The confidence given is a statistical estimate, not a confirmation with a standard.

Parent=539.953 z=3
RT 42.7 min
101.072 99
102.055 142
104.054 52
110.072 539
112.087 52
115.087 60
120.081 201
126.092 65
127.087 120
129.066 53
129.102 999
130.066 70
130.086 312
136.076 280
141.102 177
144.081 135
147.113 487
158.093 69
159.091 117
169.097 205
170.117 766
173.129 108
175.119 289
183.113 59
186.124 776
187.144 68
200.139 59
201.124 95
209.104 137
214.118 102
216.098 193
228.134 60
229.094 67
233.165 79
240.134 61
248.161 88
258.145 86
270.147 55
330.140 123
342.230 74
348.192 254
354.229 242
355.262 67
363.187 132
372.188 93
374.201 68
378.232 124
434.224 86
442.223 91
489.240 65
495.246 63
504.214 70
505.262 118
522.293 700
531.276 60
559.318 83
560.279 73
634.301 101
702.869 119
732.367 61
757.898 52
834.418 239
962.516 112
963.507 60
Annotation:
147.113,y1
363.187,y3
434.224,y4
505.262,y5
634.301,y6
374.201,y7(2+)
834.418,y8
962.516,y9
702.869,y13(2+)
214.118,b2
129.102,y1-18
130.086,y1-17
258.145,y2-18
130.066,y2-17(2+)
209.104,y4-17(2+)
186.124,a2
330.140,TNN internal
102.055,imm E
Likeliest peptide: NVTNNLKSLEAASEK, 99%
Elemental formula: C67H116N20O26
Share of listed intensity explained: 39%
Protein's organism: Homo sapiens

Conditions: The sample was obtained from Homo sapiens. Sample conditions: material: cells; extract: streptavidin-enriched probe-labelled cysteine peptides; method: light/heavy isotopic azido-biotin labelling, quantification. Digested with trypsin. The experiment used HCD for fragmentation.